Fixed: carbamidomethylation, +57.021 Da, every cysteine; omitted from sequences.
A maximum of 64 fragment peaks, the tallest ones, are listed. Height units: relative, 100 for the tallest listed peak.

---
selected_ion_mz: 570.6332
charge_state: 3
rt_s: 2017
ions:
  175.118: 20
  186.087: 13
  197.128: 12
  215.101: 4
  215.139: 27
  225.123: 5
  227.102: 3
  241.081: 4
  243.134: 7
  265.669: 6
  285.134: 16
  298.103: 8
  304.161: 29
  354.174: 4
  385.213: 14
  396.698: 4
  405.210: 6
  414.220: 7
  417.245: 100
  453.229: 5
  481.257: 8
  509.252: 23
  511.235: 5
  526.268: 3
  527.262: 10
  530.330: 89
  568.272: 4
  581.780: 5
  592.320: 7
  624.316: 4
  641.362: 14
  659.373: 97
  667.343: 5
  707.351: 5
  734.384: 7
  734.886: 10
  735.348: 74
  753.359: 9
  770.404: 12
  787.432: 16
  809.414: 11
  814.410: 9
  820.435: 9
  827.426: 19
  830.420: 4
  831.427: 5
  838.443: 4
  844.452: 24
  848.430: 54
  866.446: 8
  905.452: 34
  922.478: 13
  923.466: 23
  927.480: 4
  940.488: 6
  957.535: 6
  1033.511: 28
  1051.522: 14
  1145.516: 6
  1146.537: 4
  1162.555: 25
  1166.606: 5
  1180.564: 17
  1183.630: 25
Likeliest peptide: EIFHPELGQEILER (secure)
PTMs: none
Chemical formula: C77H120N20O24
Precursor mass error: -0.4 ppm
Bond coverage: 11 of 13
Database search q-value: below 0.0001
Protein match: Translation initiation factor IF-3 (infC, A0A0D8FSS1)
Taxon: Ferrimicrobium acidiphilum
Measured neutral mass: 1708.878 Da
Fragment annotation:
y1+	175.12
GQ internal	186.09
a2+	215.14
b2-H2O+	225.12
PE internal	227.10
b2+	243.13
y4++	265.67
FH internal	285.13
y2+	304.16
y6-H2O++	385.21
y7-NH3++	414.22
y3+	417.25
b8-H2O++	453.23
b4-H2O+	509.25
b9++	526.27
b4+	527.26
y4+	530.33
b10-H2O++	581.78
y10++	592.32
b5+	624.32
y5-H2O+	641.36
y5+	659.37
y12++	734.38
y12++ isotope	734.89
b6-H2O+	735.35
b6+	753.36
y6-NH3+	770.40
y6+	787.43
y7-NH3+	827.43
a7+	838.44
y7+	844.45
b7-H2O+	848.43
b7+	866.45
b8-H2O+	905.45
b8+	923.47
y8+	957.54
b9-H2O+	1033.51
b9+	1051.52
b10-H2O+	1162.56
y10-NH3+	1166.61
b10+	1180.56
y10+	1183.63

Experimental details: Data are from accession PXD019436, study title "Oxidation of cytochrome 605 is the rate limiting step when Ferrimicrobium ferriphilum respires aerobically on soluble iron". Species of origin: Ferrimicrobium acidiphilum DSM 19497. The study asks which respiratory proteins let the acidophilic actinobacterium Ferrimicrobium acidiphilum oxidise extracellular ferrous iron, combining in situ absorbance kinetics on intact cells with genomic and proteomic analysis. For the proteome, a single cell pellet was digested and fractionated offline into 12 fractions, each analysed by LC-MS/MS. The sample: strain: DSM 19497; material: cells. Protein digestion was performed with trypsin. Instrument = Orbitrap Fusion; fragmentation = HCD.